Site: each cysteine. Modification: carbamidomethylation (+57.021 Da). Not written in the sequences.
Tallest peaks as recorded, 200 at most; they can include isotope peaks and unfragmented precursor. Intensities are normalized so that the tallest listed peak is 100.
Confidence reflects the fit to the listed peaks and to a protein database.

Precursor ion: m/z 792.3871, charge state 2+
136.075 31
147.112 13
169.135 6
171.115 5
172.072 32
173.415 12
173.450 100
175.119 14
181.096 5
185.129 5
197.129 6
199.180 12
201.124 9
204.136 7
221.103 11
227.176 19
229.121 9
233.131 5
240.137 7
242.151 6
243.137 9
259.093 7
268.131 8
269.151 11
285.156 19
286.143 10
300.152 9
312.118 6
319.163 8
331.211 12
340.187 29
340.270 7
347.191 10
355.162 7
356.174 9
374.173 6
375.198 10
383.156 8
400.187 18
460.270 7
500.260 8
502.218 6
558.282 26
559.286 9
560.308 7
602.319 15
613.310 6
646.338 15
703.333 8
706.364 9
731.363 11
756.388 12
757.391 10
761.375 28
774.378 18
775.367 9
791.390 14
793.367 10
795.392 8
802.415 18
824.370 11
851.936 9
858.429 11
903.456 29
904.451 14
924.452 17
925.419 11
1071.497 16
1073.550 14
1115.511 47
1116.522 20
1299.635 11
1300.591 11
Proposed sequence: NGIDIFYN[+0.9840]GEIAEK (confidence 0.99)
Precursor mass error: +5.1 ppm; Bond coverage: 9 of 13; From protein: Glutathione hydrolase proenzyme (ggt, D5REB7); Protein positions: 214-227; Measured neutral mass: 1582.760 Da; Order not shown by the fragments: N1-G2, F6-Y7, G9-E10, A12-E13
Ion assignments: 136.075 Imm-Y, 147.112 y1, 172.072 b2, 268.131 b3-NH3, 285.156 b3, 347.191 y3, 383.156 b4-NH3, 400.187 b4, 460.270 y4, 646.338 y6, 761.375 y7, 1071.497 y9

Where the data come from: Taxonomy: Fusobacterium nucleatum subsp. nucleatum ATCC 23726. Recorded for this sample: strain: ATCC 23726. Cleaved with trypsin. The measurements used Orbitrap Fusion as the mass spectrometer and HCD for fragmentation.